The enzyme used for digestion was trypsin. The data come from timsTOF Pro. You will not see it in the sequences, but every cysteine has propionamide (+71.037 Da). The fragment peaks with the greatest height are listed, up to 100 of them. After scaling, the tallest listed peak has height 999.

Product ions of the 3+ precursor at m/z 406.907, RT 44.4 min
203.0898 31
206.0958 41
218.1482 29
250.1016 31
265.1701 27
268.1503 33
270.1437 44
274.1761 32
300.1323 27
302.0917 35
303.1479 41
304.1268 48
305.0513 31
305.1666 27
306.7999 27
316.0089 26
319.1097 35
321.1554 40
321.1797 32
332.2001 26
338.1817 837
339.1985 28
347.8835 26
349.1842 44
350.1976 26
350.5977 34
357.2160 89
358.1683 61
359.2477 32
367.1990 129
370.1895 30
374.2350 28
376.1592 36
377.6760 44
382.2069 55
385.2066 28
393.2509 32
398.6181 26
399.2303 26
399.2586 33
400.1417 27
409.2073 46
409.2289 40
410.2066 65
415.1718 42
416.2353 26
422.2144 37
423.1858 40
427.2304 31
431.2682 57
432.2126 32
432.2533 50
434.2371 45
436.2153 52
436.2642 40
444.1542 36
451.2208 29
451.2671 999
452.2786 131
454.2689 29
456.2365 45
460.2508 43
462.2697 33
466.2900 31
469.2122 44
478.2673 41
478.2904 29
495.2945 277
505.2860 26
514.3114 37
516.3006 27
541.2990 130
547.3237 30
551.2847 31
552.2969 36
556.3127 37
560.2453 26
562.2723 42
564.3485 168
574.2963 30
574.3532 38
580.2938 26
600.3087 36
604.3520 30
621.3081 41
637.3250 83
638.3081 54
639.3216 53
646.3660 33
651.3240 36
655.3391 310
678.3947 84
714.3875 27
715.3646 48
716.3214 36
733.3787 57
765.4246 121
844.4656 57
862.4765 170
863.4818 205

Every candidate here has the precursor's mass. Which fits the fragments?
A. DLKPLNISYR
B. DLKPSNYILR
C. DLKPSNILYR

Pick C, DLKPSNILYR. Matching the b and y ions to the spectrum gives 5 for A, 8 for B and 10 for C.

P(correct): 0.90
Fragment ions:
  338.1817 y2 +YR
  451.2671 y3 +L
  564.3485 y4 +I
  678.3947 y5 +N
  765.4246 y6 +S
  862.4765 y7 +P
  357.2160 b3 +DLK
  454.2689 b4 +P
  541.2990 b5 +S
  655.3391 b6 +N
  321.1554 y2-NH3
  434.2371 y3-NH3
  547.3237 y4-NH3
  844.4656 y7-H2O
  339.1985 b3-H2O
  637.3250 b6-H2O
  638.3081 b6-NH3
  432.2533 b8-H2O^2+
  427.2304 internal-KPSN